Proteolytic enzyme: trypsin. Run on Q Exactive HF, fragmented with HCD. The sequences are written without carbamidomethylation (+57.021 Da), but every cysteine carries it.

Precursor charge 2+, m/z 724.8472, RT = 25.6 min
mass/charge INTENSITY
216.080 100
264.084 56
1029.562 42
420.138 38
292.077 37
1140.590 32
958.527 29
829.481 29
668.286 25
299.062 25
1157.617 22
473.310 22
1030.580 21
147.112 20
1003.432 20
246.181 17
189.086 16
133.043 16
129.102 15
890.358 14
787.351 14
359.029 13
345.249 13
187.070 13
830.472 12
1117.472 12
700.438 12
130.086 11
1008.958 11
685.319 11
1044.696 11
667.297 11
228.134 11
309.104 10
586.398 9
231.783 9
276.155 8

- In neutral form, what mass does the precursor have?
  1447.680 Da, where the mass equals 2 times (m/z − 1.00728).

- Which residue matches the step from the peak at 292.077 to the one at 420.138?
  They sit 128.061 apart, and that matches glutamine (Q) (residue mass 128.059).

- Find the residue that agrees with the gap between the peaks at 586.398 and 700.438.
  A residue mass of 114.043, that of asparagine (N), matches the observed gap of 114.040.

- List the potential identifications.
  CMQAEENIQVVK - 0.99

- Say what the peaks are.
  - 129.102: y1-H2O
- 130.086: y1-NH3
- 133.043: a1
- 147.112: y1
- 228.134: int(NI)
- 246.181: y2
- 264.084: a2
- 292.077: b2
- 345.249: y3
- 420.138: b3
- 473.310: y4
- 586.398: y5
- 700.438: y6
- 829.481: y7
- 958.527: y8
- 1029.562: y9
- 1140.590: y10-NH3
- 1157.617: y10

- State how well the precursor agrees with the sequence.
  Using the theoretical m/z of 724.8472, one obtains an error of -0.1 ppm.

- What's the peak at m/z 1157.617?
  The m/z 1157.617 peak is y10, meaning the last 10 residues (QAEENIQVVK), charge 1+.

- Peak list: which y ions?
  y1, y2, y3, y4, y5, y6, y7, y8, y9 and y10.